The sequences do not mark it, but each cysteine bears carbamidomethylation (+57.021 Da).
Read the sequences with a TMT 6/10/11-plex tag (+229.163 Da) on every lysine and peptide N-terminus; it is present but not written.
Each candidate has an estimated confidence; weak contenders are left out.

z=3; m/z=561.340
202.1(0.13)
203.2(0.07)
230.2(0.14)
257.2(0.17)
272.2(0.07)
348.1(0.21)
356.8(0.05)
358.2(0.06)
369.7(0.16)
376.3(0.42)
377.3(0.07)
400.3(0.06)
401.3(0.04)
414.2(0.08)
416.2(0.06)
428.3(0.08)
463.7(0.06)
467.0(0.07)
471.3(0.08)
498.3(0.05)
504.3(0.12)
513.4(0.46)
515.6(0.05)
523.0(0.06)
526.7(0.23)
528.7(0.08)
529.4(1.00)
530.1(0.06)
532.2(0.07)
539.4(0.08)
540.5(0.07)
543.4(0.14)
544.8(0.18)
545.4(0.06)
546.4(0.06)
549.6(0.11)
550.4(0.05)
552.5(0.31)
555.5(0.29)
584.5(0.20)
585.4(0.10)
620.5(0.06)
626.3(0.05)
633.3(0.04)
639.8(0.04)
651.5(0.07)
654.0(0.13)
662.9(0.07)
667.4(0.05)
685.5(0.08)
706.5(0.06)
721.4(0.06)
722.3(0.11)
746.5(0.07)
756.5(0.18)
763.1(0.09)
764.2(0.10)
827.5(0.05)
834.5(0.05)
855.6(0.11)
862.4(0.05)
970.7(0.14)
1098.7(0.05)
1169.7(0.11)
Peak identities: 257.2 y2++ | 356.8 y4++ | 358.2 b1 | 369.7 b5-H2O++ | 376.3 y1 | 377.3 y1 M+1 | 414.2 y5++ | 428.3 b6++ | 471.3 b2 | 513.4 y2 | 555.5 p-H2O+++ | 584.5 y3 or b3 | 654.0 b10++ or y10-H2O++ | 662.9 y10++ | 667.4 b4-H2O | 685.5 b4 | 756.5 b5 | 827.5 y5 | 855.6 b6 | 970.7 b7 | 1169.7 b9
Interpretation: QILTAVDQAHK
Confidence in the match: near certain, 99%
Modifications: only the fixed ones | Elemental formula: C69[13C]8H130N18[15N]2O21 | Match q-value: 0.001 | From protein: Phosphoinositide 3-kinase regulatory subunit 4 (PIK3R4, Q99570) | Position in protein: 131-141 | Protein's organism: Homo sapiens | Cleavage: one end was not made by the enzyme

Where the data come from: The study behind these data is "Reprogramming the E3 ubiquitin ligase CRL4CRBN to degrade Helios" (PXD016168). This sample is of Homo sapiens origin. Experimental condition: run type: fraction series; strain: Jurkat; material: cells; health: T-cell acute lymphoblastic leukemia cell line; time: 4 hours; tmt channels: vehicle (DMSO) x3, ALV1 1 µM, ALV2 1 µM; fraction: 11. The enzyme used for digestion was trypsin. Instrument = Orbitrap Fusion Lumos; fragmentation = CID. Low-resolution MS/MS; allow 0.5 m/z on fragment masses.